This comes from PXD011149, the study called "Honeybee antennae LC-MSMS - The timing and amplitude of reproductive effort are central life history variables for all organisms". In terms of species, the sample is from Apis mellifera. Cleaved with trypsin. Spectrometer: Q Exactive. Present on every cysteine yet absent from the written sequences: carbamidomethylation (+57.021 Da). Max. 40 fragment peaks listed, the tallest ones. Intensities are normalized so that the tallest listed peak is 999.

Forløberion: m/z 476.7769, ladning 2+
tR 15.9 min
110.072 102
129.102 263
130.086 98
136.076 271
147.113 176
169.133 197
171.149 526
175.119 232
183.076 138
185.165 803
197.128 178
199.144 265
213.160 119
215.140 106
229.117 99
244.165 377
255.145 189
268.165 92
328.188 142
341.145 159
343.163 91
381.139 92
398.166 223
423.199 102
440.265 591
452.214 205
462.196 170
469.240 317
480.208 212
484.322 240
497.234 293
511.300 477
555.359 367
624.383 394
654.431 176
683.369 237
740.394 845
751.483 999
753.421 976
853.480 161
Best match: VLGPNEVPK (very strong)
Modified residues: none | Formula: C43H73N11O13 | Calculated monoisotopic mass: 951.5389 Da | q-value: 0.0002 | Taxon: Apis mellifera
What each peak is: y1-H2O = 129.10, y1-NH3 = 130.09, y1 = 147.11, a2 = 185.17, b2 = 213.16, y2 = 244.17, internal LGP = 268.17, internal PNE = 341.15, internal NEV = 343.16, internal GPNE = 398.17, y6 = 683.37, y7 = 740.39, y8 = 853.48
Probable co-eluting peptide: VVEIAPAPR (2+, m/z 476.28): y1 = 175.12, b2 = 199.14, b3 = 328.19, y4 = 440.27, y5 = 511.30, y6 = 624.38, y7 = 753.42